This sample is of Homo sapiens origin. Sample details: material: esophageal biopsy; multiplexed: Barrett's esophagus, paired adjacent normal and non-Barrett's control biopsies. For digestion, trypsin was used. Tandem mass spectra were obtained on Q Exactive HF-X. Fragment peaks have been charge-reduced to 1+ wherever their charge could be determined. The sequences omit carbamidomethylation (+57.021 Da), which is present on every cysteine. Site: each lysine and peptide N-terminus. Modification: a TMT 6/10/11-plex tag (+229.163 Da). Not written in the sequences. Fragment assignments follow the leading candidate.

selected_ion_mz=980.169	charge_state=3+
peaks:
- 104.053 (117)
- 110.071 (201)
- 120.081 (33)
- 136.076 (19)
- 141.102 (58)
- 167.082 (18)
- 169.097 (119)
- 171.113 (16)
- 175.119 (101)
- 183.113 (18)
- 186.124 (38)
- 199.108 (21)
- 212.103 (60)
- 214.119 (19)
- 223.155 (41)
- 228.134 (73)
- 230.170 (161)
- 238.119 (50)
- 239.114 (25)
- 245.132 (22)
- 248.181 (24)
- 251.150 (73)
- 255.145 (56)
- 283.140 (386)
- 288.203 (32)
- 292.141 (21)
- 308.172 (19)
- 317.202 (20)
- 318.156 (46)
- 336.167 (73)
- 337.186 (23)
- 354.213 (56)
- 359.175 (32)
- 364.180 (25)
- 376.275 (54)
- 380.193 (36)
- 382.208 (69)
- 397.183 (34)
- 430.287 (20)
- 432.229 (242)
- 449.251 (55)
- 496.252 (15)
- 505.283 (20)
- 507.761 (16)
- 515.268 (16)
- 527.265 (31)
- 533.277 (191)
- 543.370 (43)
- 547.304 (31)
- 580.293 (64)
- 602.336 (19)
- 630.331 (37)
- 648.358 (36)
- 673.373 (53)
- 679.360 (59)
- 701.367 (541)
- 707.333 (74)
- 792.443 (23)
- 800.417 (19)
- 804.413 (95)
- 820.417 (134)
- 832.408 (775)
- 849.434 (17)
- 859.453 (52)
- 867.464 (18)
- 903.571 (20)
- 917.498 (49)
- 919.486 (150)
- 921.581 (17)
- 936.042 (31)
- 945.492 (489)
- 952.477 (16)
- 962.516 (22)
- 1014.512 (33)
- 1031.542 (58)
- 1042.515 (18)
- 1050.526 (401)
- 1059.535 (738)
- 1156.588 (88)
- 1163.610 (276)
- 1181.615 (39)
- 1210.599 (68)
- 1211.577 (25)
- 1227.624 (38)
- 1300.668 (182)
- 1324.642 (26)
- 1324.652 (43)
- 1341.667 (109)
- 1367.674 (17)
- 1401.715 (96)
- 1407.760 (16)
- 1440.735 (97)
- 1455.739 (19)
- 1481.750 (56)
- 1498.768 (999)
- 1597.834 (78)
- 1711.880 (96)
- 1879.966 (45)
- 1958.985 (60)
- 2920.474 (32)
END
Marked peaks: 175.119 is y1 +R, 288.203 is y2 +L, 547.304 is y4 +CV, 707.333 is y5 +C, 820.417 is y6 +L, 919.486 is y7 +V, 1050.526 is y8 +M, 1163.610 is y9 +L, 1300.668 is y10 +H, 1401.715 is y11 +T, 1498.768 is y12 +P, 1597.834 is y13 +V, 1711.880 is y14 +N, 1879.966 is y16 +PA, 317.202 is b1 +S, 432.229 is b2 +D, 533.277 is b3 +T, 630.331 is b4 +P, 701.367 is b5 +A, 832.408 is b6 +M, 945.492 is b7 +L, 1059.535 is b8 +N, 1156.588 is b9 +P, 1227.624 is b10 +A, 1341.667 is b11 +N, 1440.735 is b12 +V, 1481.750 is y12-NH3, 515.268 is b3-H2O, 1042.515 is b8-NH3, 1210.599 is b10-NH3, 1324.642 is b11-NH3, 505.283 is a3, 602.336 is a4, 673.373 is a5, 804.413 is a6, 917.498 is a7, 1031.542 is a8, 141.102 is internal PA-CO, 169.097 is internal PA, 171.113 is internal TP-CO, 186.124 is internal NV-CO, 199.108 is internal TP, 212.103 is internal NP, 214.119 is internal NV, 223.155 is internal HL-CO, 228.134 is internal LN, 239.114 is internal TH, 245.132 is internal ML, 251.150 is internal HL, 283.140 is internal NPA, 318.156 is internal PTH-H2O, 336.167 is internal PTH, 359.175 is internal MLN, 382.208 is internal PANV, 397.183 is internal NPAN, 449.251 is internal PTHL, 527.265 is internal PAMLN, 580.293 is internal PTHLM, 679.360 is internal PTHLMV, 104.053 is M immonium, 110.071 is H immonium, 230.170 is intact tag
Putative peptide: SDTPAMLNPANVPTHLMVLCCVLR 0.99
PTMs: only the fixed ones
Chemical formula: C123[13C]4H213N34[15N]O36S4
Explained intensity: 88%
Bonds covered: 22 of 23
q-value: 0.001
Protein match: Constitutive coactivator of PPAR-gamma-like protein 1 (FAM120A, Q9NZB2)
Location: 697-720
Taxon: Homo sapiens
Measured neutral mass: 2937.485 Da